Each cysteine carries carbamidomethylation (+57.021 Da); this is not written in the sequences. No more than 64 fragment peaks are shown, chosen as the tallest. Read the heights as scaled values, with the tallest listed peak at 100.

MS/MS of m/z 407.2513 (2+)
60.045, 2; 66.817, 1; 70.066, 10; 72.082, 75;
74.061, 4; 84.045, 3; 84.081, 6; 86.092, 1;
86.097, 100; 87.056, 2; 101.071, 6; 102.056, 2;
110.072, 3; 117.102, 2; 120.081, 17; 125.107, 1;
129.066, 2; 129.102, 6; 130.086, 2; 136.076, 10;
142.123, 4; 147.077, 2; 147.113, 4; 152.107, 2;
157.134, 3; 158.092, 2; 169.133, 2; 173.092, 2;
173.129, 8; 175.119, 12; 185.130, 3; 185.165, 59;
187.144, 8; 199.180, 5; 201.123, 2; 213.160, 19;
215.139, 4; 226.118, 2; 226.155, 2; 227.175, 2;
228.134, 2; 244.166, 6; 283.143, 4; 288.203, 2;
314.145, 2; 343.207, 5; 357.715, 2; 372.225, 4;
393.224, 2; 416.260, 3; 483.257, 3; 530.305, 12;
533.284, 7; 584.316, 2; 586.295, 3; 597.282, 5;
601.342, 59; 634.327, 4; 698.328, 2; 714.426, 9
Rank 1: VLANQLR 0.99
PTMs: none
Chemical formula: C35H64N12O10
Calculated mass: 812.4868 Da
Bond coverage: 6 of 6
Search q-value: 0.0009
Protein match: human endogenous retrovirus K endopeptidase (gag, Q61213)
Location: 148-154
Identified fragments:
60.045, 2 unknown; 66.817, 1 unknown; 70.066, 10 unknown; 72.082, 75 imm(V);
74.061, 4 unknown; 84.045, 3 imm(Q-NH3); 84.081, 6 unknown; 86.092, 1 unknown;
86.097, 100 imm(L/I); 87.056, 2 imm(N); 101.071, 6 imm(Q); 102.056, 2 unknown;
110.072, 3 unknown; 117.102, 2 unknown; 120.081, 17 unknown; 125.107, 1 unknown;
129.066, 2 unknown; 129.102, 6 unknown; 130.086, 2 unknown; 136.076, 10 unknown;
142.123, 4 unknown; 147.077, 2 unknown; 147.113, 4 unknown; 152.107, 2 unknown;
157.134, 3 int(LA-CO); 158.092, 2 y1-NH3; 169.133, 2 unknown; 173.092, 2 unknown;
173.129, 8 unknown; 175.119, 12 y1; 185.130, 3 int(LA); 185.165, 59 a2;
187.144, 8 unknown; 199.180, 5 unknown; 201.123, 2 unknown; 213.160, 19 b2;
215.139, 4 unknown; 226.118, 2 unknown; 226.155, 2 unknown; 227.175, 2 unknown;
228.134, 2 unknown; 244.166, 6 unknown; 283.143, 4 unknown; 288.203, 2 y2;
314.145, 2 int(ANQ); 343.207, 5 unknown; 357.715, 2 y6++; 372.225, 4 unknown;
393.224, 2 unknown; 416.260, 3 y3; 483.257, 3 unknown; 530.305, 12 y4;
533.284, 7 unknown; 584.316, 2 y5-NH3; 586.295, 3 unknown; 597.282, 5 unknown;
601.342, 59 y5; 634.327, 4 unknown; 698.328, 2 unknown; 714.426, 9 y6

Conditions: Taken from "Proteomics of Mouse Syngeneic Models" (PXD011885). The sample was prepared from Mus musculus. Sample conditions: strain: CT26; tumor type: colorectal cancer; extract: membrane-enriched fraction. The enzyme used for digestion was trypsin. For these measurements the instrument was Q Exactive and fragmentation was done by HCD.